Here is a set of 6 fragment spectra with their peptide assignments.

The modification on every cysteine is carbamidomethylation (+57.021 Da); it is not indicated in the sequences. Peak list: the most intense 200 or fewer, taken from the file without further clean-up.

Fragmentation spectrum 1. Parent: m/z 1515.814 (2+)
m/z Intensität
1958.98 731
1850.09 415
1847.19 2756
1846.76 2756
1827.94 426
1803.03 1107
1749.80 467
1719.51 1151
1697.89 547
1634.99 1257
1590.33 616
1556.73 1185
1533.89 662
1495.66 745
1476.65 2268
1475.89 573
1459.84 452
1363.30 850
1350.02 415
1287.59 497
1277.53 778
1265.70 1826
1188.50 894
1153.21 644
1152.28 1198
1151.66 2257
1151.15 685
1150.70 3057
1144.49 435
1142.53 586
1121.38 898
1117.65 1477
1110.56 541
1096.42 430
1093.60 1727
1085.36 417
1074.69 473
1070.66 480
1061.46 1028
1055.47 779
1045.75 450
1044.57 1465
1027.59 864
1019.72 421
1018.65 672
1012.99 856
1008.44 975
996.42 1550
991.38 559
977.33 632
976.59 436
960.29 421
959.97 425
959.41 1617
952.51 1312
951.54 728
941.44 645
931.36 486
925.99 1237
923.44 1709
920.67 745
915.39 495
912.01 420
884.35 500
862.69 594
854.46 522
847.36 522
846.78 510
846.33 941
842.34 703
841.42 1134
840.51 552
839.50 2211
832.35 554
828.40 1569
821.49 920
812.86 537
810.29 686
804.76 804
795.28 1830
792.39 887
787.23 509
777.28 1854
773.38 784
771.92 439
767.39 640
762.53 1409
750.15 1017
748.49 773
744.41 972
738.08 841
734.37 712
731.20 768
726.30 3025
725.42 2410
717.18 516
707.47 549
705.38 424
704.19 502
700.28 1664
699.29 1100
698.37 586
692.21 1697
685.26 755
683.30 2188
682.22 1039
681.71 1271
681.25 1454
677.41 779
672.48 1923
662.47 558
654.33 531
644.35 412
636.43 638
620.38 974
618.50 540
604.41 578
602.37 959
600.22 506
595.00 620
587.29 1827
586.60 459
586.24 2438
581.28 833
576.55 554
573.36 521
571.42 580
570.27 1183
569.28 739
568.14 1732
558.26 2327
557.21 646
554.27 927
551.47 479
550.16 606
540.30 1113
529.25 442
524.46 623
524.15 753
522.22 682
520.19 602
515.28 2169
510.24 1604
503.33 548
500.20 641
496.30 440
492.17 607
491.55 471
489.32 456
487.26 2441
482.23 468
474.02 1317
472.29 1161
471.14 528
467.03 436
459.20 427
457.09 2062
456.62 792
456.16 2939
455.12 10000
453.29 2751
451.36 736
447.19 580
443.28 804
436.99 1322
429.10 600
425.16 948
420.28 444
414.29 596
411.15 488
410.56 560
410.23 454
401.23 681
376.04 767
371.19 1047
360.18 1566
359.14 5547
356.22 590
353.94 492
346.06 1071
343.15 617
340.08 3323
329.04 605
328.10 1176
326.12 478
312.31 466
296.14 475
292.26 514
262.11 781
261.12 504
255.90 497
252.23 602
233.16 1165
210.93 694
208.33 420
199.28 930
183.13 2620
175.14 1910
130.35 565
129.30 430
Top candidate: ILPIEDMPYLPDGTPIDVVLNPLGVPSR
Chance of being right: 0.99
Competing matches: none
Interpreted peaks: 359.14 -> y3; 1150.70 -> y11; 725.42 -> y7; 839.50 -> y8; 515.28 -> y5; 175.14 -> y1; 1265.70 -> y12; 923.44 -> y18^2; 360.18 -> y3 iso1; 1044.57 -> a9; 681.25 -> b6; 952.51 -> y9; 199.28 -> a2; 821.49 -> y8-H2O; 262.11 -> y2; 1475.89 -> y14; 840.51 -> y8 iso1; 707.47 -> y7-H2O; 296.14 -> a3; 1827.94 -> y18-H2O

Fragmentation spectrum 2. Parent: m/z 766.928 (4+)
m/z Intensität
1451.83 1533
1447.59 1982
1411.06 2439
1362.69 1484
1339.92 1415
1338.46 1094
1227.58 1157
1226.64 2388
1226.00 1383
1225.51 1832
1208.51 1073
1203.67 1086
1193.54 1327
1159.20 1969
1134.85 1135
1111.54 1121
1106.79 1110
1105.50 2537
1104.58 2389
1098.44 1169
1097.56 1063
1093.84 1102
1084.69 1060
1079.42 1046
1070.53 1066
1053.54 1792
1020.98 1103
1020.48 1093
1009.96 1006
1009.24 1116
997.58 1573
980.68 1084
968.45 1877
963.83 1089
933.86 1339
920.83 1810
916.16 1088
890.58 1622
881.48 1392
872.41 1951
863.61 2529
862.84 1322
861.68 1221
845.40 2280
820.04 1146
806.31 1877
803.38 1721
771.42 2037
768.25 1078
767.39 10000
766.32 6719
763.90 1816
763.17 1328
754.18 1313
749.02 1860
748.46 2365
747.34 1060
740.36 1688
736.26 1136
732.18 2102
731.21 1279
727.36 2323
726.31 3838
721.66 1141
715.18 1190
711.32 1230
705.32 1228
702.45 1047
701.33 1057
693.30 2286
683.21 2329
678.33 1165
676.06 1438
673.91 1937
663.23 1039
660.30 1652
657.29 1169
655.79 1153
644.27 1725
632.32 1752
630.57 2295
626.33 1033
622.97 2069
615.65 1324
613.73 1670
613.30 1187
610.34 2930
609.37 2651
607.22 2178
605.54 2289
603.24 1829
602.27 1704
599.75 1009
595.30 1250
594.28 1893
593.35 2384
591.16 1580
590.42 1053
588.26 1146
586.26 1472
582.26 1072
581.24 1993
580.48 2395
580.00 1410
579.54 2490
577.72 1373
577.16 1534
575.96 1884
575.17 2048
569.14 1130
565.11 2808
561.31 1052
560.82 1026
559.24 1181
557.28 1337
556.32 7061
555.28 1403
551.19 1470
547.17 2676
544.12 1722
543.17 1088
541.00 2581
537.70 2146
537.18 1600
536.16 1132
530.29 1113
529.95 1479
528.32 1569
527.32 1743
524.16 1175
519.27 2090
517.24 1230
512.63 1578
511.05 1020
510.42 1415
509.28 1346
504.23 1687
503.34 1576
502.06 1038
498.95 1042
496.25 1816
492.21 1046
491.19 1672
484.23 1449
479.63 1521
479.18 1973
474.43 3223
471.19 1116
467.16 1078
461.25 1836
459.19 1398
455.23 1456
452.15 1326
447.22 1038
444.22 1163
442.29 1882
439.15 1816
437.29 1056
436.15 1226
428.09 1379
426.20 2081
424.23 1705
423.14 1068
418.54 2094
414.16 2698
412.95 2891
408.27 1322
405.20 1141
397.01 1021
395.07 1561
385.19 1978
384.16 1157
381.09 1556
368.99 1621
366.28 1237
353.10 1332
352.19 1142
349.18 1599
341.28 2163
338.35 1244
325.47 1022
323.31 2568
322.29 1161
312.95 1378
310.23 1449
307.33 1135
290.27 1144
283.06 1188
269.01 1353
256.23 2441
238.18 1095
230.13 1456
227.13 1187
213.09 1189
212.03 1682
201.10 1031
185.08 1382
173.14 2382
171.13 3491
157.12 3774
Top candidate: AIAYQLALQTVLGTAVLLQESGMHPAQLK
Chance of being right: 0.90
Competing matches: none
Interpreted peaks: 556.32 -> y5; 157.12 -> a2; 412.95 -> y7^2; 547.17 -> b5; 256.23 -> b3; 693.30 -> y6; 968.45 -> y9; 1225.51 -> y11; 920.83 -> b18^2; 660.30 -> b6; 890.58 -> y17^2; 1451.83 -> y13; 459.19 -> y4; 881.48 -> y8; 185.08 -> b2; 557.28 -> y5 iso1; 1097.56 -> y10

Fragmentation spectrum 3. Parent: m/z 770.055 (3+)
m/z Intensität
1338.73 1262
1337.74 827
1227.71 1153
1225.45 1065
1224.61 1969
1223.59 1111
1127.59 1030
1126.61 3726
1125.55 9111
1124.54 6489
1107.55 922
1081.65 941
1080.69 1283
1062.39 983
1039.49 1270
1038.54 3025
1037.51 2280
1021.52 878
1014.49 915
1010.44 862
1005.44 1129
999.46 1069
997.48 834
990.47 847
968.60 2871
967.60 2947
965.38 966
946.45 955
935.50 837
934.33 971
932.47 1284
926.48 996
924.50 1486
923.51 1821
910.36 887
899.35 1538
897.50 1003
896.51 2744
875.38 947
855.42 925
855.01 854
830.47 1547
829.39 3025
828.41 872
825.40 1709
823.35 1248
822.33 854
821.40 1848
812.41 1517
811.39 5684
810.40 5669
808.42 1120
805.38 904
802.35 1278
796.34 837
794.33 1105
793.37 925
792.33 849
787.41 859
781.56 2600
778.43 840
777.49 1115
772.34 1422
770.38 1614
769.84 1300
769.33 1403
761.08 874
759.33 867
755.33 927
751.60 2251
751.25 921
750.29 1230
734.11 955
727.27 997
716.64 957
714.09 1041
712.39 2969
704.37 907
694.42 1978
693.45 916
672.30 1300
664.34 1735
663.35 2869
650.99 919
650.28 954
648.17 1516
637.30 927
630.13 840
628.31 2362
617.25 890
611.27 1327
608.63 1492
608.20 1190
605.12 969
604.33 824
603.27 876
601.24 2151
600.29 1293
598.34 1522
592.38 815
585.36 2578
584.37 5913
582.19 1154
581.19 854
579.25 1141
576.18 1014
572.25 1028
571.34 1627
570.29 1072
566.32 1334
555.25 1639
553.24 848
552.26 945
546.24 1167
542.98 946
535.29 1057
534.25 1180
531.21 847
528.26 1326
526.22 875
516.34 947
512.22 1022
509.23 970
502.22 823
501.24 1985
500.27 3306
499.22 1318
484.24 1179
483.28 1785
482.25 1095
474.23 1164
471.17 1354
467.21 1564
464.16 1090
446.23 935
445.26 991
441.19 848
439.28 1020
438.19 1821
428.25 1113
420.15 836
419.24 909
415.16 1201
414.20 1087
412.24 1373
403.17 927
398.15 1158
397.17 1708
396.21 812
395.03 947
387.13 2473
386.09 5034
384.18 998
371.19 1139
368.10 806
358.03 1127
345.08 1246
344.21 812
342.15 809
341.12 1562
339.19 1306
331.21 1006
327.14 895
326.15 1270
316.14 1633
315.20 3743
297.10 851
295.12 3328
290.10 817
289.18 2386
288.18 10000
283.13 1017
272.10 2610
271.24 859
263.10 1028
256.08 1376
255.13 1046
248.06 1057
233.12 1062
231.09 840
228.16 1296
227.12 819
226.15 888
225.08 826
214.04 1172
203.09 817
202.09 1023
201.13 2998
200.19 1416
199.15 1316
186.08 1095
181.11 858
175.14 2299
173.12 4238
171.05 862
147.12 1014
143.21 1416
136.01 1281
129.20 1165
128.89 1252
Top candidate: [-17.0265]-QCNLTSCSM[+15.9949]FLAALKPQLVK
Chance of being right: 0.99
Competing matches: none
Interpreted peaks: 584.37 -> y5; 811.39 -> y14^2; 386.09 -> b3; 712.39 -> y6; 967.60 -> y9; 272.10 -> b2; 585.36 -> y5 iso1; 499.22 -> b4; 228.16 -> y2-H2O; 600.29 -> b5; 1080.69 -> y10; 582.19 -> b5-H2O; 1227.71 -> y11; 147.12 -> y1; 934.33 -> b8; 855.01 -> y15^2; 368.10 -> b3-H2O

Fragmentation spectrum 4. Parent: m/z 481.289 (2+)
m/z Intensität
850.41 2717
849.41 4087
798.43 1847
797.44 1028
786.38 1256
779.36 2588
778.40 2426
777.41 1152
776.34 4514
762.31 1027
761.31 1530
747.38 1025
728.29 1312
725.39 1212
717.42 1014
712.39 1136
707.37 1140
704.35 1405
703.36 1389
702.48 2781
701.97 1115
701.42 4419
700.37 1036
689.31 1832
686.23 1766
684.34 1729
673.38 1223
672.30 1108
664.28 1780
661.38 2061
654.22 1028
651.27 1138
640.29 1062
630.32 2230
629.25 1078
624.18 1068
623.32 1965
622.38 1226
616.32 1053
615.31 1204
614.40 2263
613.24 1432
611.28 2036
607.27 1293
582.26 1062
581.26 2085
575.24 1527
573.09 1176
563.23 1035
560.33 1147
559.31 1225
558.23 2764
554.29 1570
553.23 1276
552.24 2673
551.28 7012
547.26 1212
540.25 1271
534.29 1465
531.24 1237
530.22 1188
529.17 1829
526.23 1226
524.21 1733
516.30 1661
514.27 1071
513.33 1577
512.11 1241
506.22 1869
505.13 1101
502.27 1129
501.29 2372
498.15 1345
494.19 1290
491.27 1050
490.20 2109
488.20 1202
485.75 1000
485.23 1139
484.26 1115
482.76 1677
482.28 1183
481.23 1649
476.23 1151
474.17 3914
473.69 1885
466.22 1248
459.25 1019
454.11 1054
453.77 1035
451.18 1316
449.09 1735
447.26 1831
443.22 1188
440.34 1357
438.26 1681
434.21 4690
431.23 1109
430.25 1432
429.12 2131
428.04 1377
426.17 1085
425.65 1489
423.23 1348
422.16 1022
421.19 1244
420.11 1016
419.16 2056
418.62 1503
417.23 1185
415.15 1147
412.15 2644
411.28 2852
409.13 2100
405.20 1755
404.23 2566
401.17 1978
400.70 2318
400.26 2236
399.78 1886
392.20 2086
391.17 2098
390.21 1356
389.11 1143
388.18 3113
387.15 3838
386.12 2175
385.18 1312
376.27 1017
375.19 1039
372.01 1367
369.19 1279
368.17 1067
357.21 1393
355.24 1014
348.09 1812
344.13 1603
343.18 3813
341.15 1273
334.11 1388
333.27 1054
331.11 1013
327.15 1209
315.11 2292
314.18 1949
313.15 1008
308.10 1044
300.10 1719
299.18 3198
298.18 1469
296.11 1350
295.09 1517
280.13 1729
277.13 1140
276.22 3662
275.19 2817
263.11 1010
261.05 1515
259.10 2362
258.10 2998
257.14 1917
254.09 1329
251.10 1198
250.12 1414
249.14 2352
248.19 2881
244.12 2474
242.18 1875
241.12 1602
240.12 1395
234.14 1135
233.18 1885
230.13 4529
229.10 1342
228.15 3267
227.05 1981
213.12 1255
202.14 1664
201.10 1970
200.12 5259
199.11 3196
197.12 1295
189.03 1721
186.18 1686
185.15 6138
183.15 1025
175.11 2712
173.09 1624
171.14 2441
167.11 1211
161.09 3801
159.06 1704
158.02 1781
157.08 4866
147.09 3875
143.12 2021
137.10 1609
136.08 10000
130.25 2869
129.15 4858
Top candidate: YPSILIQK
Chance of being right: 0.99
Competing matches: none
Interpreted peaks: 129.15 -> y1-H2O; 701.42 -> y6; 147.09 -> y1; 275.19 -> y2; 501.29 -> y4; 614.40 -> y5; 798.43 -> y7 or b7-NH3; 348.09 -> b3; 261.05 -> b2; 615.31 -> y5 iso1

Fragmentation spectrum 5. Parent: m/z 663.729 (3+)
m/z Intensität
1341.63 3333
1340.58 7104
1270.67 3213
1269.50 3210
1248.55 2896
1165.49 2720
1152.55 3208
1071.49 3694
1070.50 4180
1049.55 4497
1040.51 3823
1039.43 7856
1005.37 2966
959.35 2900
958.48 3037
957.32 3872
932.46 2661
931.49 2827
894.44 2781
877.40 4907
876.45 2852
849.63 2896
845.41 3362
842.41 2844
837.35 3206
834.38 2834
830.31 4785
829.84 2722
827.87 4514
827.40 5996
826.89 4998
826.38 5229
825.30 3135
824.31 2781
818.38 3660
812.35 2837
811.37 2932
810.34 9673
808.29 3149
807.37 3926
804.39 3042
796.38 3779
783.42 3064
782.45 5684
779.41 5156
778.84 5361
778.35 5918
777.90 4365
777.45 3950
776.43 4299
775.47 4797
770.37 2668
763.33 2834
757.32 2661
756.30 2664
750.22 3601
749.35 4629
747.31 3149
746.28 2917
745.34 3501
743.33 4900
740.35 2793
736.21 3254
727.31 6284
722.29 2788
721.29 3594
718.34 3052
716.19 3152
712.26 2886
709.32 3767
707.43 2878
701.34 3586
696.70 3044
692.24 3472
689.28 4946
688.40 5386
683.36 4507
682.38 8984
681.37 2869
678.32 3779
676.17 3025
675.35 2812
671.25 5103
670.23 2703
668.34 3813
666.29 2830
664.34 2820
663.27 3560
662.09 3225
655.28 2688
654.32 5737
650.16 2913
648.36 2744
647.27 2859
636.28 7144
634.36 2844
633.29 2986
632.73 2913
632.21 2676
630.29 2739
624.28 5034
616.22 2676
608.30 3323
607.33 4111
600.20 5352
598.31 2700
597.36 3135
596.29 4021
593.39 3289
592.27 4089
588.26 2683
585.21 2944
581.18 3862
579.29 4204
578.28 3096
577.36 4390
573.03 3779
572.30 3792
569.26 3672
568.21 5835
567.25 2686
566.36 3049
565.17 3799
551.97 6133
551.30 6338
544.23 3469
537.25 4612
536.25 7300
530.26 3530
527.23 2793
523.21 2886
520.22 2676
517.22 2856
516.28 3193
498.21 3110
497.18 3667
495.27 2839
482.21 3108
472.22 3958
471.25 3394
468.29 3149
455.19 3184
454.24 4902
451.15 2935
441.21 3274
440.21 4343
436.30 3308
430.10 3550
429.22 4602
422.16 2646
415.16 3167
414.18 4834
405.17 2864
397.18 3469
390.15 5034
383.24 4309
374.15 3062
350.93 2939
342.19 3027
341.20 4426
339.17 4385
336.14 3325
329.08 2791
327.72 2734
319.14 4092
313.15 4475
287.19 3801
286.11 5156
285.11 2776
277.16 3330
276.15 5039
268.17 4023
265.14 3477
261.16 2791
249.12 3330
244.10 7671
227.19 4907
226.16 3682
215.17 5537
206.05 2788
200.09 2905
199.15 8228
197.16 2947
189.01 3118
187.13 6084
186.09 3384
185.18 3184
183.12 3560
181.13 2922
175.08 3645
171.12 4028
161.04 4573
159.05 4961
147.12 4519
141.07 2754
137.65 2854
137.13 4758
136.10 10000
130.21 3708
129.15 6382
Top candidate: VLGGGIVPGSLVLIGGEPGIGK
Chance of being right: 0.99
Competing matches: none
Interpreted peaks: 1039.43 -> y11; 827.40 -> y9; 600.20 -> y6; 147.12 -> y1; 1049.55 -> b12; 596.29 -> b7; 1040.51 -> y11 iso1; 497.18 -> b6; 471.25 -> y5; 1152.55 -> y12; 837.35 -> b10 or b19^2; 374.15 -> y4; 675.35 -> b8-H2O; 329.08 -> y7^2; 520.22 -> y11^2

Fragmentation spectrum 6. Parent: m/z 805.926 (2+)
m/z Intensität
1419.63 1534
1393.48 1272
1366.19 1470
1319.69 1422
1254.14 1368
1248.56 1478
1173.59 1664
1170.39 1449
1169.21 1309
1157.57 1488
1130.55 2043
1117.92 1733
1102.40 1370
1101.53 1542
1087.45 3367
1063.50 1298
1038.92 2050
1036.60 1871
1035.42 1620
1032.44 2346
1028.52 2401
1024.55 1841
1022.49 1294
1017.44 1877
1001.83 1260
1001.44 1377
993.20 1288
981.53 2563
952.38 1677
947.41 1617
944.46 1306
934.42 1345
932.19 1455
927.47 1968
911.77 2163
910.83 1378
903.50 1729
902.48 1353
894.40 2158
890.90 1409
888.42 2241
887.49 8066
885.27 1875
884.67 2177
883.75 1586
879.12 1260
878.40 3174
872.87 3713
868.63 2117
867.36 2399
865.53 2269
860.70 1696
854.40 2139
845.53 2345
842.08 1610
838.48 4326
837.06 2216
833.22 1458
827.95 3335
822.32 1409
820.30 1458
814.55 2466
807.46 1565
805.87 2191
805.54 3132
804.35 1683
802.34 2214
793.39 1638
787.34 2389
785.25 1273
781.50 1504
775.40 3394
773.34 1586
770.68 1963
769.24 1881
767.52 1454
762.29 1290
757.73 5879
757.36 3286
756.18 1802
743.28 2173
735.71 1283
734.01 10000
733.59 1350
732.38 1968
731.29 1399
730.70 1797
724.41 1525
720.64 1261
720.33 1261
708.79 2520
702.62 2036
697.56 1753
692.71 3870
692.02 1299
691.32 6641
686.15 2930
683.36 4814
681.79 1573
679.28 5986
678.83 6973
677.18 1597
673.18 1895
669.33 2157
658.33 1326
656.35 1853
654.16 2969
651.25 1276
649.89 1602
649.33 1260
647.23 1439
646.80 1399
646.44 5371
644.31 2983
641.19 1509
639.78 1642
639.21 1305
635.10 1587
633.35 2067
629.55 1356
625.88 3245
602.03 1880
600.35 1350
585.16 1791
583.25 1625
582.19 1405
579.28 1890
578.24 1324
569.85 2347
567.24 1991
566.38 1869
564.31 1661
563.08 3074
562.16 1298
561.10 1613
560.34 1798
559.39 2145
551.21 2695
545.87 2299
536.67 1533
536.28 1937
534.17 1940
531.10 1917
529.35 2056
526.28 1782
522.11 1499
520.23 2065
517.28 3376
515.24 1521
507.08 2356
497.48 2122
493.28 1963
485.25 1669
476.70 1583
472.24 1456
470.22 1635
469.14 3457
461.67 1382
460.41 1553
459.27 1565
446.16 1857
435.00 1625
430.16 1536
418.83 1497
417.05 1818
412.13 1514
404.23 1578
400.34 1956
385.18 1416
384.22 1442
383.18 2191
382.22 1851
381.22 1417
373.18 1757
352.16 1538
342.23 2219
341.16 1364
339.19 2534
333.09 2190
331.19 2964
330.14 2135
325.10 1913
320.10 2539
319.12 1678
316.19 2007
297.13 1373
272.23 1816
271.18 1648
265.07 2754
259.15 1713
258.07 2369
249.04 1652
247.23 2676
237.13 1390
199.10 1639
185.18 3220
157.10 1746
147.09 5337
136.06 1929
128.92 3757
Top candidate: KYM[+15.9949]ATLGVSPTIGEK
Chance of being right: 0.90
Competing matches: none
Interpreted peaks: 887.49 -> y9; 147.09 -> y1; 644.31 -> y6; 888.42 -> y9 iso1; 333.09 -> y3; 493.28 -> b4-NH3; 136.06 -> immonium Y; 446.16 -> y4; 1101.53 -> y11; 724.41 -> b6; 781.50 -> b7; 1319.69 -> y13; 731.29 -> y7

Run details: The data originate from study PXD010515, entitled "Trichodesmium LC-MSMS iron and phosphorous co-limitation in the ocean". Material from Trichodesmium erythraeum IMS101 was analysed. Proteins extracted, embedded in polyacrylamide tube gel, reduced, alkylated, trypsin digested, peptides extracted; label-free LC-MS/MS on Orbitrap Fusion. Recorded for this sample: strain: IMS101. Protease: trypsin. The mass spectrometer was Orbitrap Fusion. Low-resolution MS/MS; allow 0.5 m/z on fragment masses.